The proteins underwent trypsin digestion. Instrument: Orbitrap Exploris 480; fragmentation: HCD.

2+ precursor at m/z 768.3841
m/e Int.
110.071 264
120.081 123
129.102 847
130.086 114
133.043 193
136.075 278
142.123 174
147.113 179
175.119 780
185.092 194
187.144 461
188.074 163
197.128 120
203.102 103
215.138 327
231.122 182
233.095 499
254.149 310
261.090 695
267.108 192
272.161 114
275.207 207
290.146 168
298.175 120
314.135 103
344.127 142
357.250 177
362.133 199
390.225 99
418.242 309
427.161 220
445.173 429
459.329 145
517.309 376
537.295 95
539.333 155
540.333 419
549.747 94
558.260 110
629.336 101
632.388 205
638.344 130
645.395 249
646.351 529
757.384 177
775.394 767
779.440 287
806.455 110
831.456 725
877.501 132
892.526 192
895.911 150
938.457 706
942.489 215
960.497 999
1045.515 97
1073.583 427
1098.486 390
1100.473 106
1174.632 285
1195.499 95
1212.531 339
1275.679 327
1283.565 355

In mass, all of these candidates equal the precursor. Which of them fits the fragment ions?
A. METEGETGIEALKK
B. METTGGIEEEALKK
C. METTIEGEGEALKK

Option C, METTIEGEGEALKK. Matched b and y ion counts: 8 for A, 10 for B and 13 for C.

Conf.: almost certain
Peaks accounted for: 147.113 (y1) | 275.207 (y2) | 459.329 (y4) | 645.395 (y6) | 831.456 (y8) | 960.497 (y9) | 1073.583 (y10) | 537.295 (y10^2) | 1174.632 (y11) | 1275.679 (y12) | 638.344 (y12^2) | 261.090 (b2) | 362.133 (b3) | 129.102 (y1-H2O) | 130.086 (y1-NH3) | 942.489 (y9-H2O) | 629.336 (y12-H2O^2) | 344.127 (b3-H2O) | 445.173 (b4-H2O) | 558.260 (b5-H2O) | 233.095 (a2)
Likely co-fragmented peptide: LTGIKHELQANC[Carbamidomethyl]YEEVKDR (3+), giving 175.119 (y1) | 215.138 (b2) | 272.161 (b3) | 290.146 (y2) | 418.242 (y3) | 517.309 (y4) | 646.351 (y5) | 775.394 (y6) | 779.440 (b7) | 892.526 (b8) | 938.457 (y7) | 1098.486 (y8) | 1212.531 (y9) | 1283.565 (y10)